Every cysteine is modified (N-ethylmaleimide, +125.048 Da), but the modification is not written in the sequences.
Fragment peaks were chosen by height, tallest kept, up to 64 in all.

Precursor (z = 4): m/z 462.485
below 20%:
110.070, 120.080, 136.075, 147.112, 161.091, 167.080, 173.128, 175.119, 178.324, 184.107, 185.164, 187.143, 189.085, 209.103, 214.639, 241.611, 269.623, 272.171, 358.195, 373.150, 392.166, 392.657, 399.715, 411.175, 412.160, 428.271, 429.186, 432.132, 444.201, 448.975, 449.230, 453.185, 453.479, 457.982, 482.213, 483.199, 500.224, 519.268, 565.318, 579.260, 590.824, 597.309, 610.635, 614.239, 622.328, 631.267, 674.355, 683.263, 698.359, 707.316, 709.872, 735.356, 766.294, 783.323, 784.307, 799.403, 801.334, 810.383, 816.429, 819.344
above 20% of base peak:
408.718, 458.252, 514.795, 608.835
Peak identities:
y1 +R	175.119
y2 +P	272.171
y3 +R	428.271
y3 2+	214.639
y6 2+ +TAD	358.195
y7 +T	816.429
y7 2+	408.718
y8 2+ +V	458.252
y9 2+ +L	514.795
y10 2+ +T	565.318
y11 2+ +S	608.835
y12 2+ +M	674.355
y13 2+ +A	709.872
y14 3+ +H	519.268
b3 +QYH	429.186
b4 +A	500.224
b5 +M	631.267
b7 +ST	819.344
y5-NH3	597.309
y6-NH3	698.359
y7-NH3	799.403
y7-H2O 2+	399.715
b3-H2O	411.175
b3-NH3	412.160
b4-H2O	482.213
b4-NH3	483.199
b4-H2O 2+	241.611
b5-NH3	614.239
b7-H2O	801.334
p-H2O 4+	457.982
internal-ST-CO	161.091
internal-ST	189.085
internal-HA	209.103
immonium H	110.070
immonium Y	136.075
Best candidate: QYHAMSTLVTTADRPR
Posterior probability: 99%
Other possibilities: nothing close
Modifications: none; Monoisotopic mass: 1845.9156 Da; Bonds covered: 12 of 15; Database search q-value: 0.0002; Observed mass: 1845.911 Da; Peptide ends: one end was not made by the enzyme

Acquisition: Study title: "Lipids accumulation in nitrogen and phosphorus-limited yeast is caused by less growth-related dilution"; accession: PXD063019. The study covers Yarrowia lipolytica and Rhodotorula toruloides. Peptides were generated by digestion with trypsin. Frag. method: HCD.